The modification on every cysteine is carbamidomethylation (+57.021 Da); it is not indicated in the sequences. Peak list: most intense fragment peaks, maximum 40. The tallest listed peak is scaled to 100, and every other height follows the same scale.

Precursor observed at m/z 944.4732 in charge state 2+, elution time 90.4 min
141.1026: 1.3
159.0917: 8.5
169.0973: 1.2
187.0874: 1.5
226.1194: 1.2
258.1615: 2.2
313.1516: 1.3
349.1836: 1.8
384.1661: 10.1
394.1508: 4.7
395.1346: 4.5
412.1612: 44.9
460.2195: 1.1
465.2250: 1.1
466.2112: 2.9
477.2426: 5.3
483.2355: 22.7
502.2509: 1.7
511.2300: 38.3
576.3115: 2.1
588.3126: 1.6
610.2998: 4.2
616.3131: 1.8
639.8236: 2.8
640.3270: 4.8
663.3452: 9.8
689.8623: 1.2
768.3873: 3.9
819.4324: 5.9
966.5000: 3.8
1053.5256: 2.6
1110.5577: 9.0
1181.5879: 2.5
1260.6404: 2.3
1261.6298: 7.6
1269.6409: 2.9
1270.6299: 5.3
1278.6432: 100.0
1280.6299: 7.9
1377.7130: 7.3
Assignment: (-17.03)-QNWVVPAGSFGVSVGASSR
ID confidence: 99%
Modified residues: cyclisation to pyroglutamate on the N-terminus
Elemental formula: C84H126N24O26
Mass error: +2.3 ppm
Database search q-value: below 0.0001
Protein match: Beta-glucosidase cel3A (SMACR_05638, A0A8S8ZIP8)
Residues: 706-724
Order taken from the database: Q1-W3, G11-V12, G15-A16, S17-R19
Fragment ions: 1278.6432 = y14, 412.1612 = b3, 511.2300 = b4, 483.2355 = a4, 384.1661 = a3, 663.3452 = y7, 1110.5577 = y12, 159.0917 = immonium W, 1261.6298 = y14-NH3, 1377.7130 = y15, 819.4324 = y9, 477.2426 = y5, 394.1508 = b3-H2O, 395.1346 = b3-NH3, 610.2998 = b5, 966.5000 = y10, 639.8236 = y14++, 1053.5256 = y11, 1181.5879 = y13, 1260.6404 = y14-H2O, 576.3115 = y6, 349.1836 = y3, 141.1026 = internal PA-CO, 313.1516 = internal PAGS, 226.1194 = internal PAG, 169.0973 = internal PA, 460.2195 = y5-NH3

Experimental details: Source species: Sordaria macrospora. Sample details: strain: R19027 (wild type); genotype: wild type; genome: PRJNA391581; material: mycelium; time: 7 days; medium: BMM liquid medium; method: trypsin digestion, pH 8. The peptides result from digestion with trypsin.